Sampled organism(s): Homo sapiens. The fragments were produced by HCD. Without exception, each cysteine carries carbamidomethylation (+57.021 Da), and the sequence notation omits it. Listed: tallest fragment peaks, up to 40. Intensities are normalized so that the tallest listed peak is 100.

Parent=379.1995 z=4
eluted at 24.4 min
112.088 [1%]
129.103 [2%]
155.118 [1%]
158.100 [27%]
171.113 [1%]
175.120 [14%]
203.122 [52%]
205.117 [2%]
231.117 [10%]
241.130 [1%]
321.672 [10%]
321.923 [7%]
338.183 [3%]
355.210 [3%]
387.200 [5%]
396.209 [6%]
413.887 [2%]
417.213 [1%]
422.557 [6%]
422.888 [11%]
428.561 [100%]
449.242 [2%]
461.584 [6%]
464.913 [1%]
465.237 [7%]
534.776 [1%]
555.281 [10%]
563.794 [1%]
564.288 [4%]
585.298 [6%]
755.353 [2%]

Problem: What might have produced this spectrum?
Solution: MVPTRPGMTRPDR
Conf.: very strong

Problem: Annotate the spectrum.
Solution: Imm-R-NH3 (112.088); y_1+ (175.120); a_2+ (203.122); b_2+ (231.117); y_11++++ (321.672); y_11++++ M+1 (321.923); int. PTR (355.210); y_3+ (387.200); y_10+++ (396.209); y_11+++ (428.561); y_12+++ (461.584); y_8++ (465.237); y_9-NH3++ (534.776); y_10-NH3++ (585.298)